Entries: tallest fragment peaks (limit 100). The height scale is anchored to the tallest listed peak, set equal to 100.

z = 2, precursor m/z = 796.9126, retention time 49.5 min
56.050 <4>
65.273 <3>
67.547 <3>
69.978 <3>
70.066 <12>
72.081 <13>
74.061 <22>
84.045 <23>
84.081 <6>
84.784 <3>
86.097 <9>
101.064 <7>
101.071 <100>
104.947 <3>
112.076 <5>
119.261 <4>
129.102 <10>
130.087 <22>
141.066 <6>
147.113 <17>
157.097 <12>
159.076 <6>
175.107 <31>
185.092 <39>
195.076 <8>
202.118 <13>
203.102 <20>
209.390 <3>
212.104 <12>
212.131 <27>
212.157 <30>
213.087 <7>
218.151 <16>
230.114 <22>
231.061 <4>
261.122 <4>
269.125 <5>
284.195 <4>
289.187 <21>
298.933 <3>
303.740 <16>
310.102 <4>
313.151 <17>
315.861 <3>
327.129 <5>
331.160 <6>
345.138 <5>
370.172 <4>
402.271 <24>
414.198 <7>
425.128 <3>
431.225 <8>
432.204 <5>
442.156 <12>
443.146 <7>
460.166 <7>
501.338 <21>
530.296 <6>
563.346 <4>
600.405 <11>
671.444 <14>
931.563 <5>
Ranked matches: {"TTQTDDPYAVVLAAK": 0.99}
Mods: none | Share of listed intensity explained: 75% | Cleavages seen: 11 of 14 | Protein: DUF2278 family (YueI) (R53137_KAKDMLNK_00708, A0ABM9MTE9) | Observed mass: 1591.811 Da | Stretches of unproven order: P7-Y8
Marked peaks:
mz,ion
147.113,y1
218.151,y2
289.187,y3
402.271,y4
501.338,y5
600.405,y6
671.444,y7
931.563,y9
203.102,b2
331.160,b3
432.204,b4
129.102,y1-H2O
130.087,y1-NH3
185.092,b2-H2O
313.151,b3-H2O
414.198,b4-H2O
74.061,a1
175.107,a2
202.118,int(TQ-CO)
212.104,int(TQ-H2O)
213.087,int(DP)
230.114,int(TQ)
231.061,int(DD)
261.122,int(PY)
284.195,int(VLA)
327.129,int(QTD-H2O)
345.138,int(QTD)
431.225,int(PYAV)
460.166,int(QTDD)
530.296,int(PYAVV)
70.066,immonium P
72.081,immonium V
84.045,immonium Q-NH3
84.081,immonium K-NH3
86.097,immonium L/I
101.071,immonium Q

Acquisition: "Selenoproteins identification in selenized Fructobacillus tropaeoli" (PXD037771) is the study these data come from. Sampled organism(s): Fructobacillus tropaeoli. Recorded for this sample: strain: CRL 2034; material: cell-free extract; medium: MRSf; time: 24 h growth; extract: size-exclusion chromatography selenium peak fraction, trypsin digest. Proteins were cut into peptides with trypsin. How were the spectra acquired? On Q Exactive HF, using HCD.